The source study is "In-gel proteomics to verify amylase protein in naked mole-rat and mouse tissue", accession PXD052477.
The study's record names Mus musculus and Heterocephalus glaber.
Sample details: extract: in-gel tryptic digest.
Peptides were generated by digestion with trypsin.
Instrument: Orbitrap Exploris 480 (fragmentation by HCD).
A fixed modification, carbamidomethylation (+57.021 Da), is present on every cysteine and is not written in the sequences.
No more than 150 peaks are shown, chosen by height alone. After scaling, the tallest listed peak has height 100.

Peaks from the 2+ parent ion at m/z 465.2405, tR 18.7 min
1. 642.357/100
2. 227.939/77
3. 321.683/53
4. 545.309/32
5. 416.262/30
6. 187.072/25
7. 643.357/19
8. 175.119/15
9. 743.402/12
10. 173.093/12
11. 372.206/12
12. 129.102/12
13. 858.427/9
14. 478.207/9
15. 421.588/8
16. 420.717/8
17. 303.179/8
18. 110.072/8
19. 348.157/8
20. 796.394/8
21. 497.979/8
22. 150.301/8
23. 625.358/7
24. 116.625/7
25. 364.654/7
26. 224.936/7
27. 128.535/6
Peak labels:
y1 175.119
b2 187.072
y2 303.179
y5(2+) 321.683
y6(2+) 372.206
y3 416.262
y7-H2O(2+) 420.717
y4 545.309
y5 642.357
y5 M+1 643.357
y6 743.402
y7 858.427
Top hit: ADTPELQR
Confidence: 50%
Also possible: ADTPEIQR (prob. 50%)
These differ only by I and L, which have the same mass.
Observed mass: 928.466 Da